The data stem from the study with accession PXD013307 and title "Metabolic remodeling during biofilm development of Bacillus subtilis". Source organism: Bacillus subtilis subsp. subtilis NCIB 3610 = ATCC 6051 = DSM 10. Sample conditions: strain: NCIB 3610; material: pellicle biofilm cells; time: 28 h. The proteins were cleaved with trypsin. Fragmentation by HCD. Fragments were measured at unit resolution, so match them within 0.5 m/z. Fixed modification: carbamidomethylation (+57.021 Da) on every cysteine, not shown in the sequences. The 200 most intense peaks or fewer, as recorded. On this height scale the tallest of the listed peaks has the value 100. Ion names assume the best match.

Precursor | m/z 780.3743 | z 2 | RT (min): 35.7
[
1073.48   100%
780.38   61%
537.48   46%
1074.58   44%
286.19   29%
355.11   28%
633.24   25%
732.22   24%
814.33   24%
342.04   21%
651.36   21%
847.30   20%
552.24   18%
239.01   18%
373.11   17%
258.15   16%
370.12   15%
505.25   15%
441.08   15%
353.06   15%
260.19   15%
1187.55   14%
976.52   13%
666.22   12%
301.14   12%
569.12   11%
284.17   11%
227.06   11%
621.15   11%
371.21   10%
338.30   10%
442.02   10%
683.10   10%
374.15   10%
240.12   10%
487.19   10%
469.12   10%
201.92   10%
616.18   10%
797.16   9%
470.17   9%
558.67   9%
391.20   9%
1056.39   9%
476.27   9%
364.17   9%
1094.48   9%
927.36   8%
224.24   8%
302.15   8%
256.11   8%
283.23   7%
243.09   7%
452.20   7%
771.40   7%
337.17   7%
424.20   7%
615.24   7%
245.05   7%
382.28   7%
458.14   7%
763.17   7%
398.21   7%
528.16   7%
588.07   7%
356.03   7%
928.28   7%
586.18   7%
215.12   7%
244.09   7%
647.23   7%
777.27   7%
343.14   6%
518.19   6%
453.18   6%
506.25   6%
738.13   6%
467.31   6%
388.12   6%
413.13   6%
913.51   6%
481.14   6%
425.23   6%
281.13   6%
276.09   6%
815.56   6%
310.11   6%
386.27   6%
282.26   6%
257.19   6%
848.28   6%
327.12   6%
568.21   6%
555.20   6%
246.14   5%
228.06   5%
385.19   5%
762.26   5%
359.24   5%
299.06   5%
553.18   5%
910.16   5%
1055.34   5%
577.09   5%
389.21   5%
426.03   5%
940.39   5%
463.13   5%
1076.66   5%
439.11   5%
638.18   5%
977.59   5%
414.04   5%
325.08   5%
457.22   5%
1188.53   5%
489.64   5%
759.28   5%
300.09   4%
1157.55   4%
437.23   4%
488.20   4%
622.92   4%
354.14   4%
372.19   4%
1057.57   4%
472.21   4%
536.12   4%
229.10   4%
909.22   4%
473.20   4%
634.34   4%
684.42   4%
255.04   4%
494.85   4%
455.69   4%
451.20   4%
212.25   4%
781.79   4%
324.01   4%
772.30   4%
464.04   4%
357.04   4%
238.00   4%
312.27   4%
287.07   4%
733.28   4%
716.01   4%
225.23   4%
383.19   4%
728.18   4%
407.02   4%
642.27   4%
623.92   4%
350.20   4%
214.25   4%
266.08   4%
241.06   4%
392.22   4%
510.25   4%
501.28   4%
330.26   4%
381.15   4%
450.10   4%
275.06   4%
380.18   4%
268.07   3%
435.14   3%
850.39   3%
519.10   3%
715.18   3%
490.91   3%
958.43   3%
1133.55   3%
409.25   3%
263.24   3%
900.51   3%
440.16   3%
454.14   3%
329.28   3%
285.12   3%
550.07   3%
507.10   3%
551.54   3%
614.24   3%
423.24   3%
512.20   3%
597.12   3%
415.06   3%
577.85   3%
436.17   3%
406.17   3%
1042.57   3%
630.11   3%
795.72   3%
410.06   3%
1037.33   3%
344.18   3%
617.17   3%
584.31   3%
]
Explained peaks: 260.19 -> y2 +IK, 391.20 -> y3 +M, 505.25 -> y4 +N, 633.24 -> y5 +Q, 732.22 -> y6 +V, 847.30 -> y7 +D, 976.52 -> y8 +E, 1073.48 -> y9 +P, 537.48 -> y9^2, 1187.55 -> y10 +N, 286.19 -> b3 +ADV, 373.11 -> b4 +S, 487.19 -> b5 +N, 584.31 -> b6 +P, 927.36 -> b9 +EDV, 958.43 -> y8-H2O, 268.07 -> b3-H2O, 355.11 -> b4-H2O, 469.12 -> b5-H2O, 258.15 -> a3, 356.03 -> b4-H2O M+1, 506.25 -> y4 M+1, 634.34 -> y5 M+1, 733.28 -> y6 M+1, 848.28 -> y7 M+1, 977.59 -> y8 M+1, 1074.58 -> y9 M+1, 1188.53 -> y10 M+1
Top hit: ADVSNPEDVQNMIK
Chance of being right: 0.99
Modified residues: none
Formula: C64H106N18O25S
Precursor error: +2.8 ppm
Explained intensity: 31%
Bond coverage: 10 of 13
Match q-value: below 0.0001
From protein: 3-oxoacyl-[acyl-carrier-protein] reductase FabG (fabG, P51831)
Protein's organism: Bacillus subtilis
Observed mass: 1558.734 Da